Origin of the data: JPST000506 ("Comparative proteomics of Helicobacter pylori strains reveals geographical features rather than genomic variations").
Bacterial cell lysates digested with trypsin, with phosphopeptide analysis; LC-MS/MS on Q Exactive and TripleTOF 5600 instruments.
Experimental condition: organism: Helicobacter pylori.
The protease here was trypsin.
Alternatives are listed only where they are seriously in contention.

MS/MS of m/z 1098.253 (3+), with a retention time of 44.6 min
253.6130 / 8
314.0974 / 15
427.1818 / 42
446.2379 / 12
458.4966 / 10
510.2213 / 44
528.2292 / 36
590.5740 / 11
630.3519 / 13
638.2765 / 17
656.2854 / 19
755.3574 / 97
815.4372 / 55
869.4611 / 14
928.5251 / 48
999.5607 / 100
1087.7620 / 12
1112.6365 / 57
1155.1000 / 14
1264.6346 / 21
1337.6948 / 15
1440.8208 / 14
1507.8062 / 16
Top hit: SN(-nh3)EITQVISLIDDIAEQTNLLALNAAIEAAR
Estimated confidence: low, 40%
Also possible: none
Neutral mass: 3291.737 Da
Peak identities: 446.2379 (y4), 630.3519 (y6), 815.4372 (y8), 928.5251 (y9), 999.5607 (y10), 1112.6365 (y11), 1440.8208 (y14), 314.0974 (b3), 427.1818 (b4), 528.2292 (b5), 656.2854 (b6), 755.3574 (b7), 510.2213 (b5-H2O), 638.2765 (b6-H2O)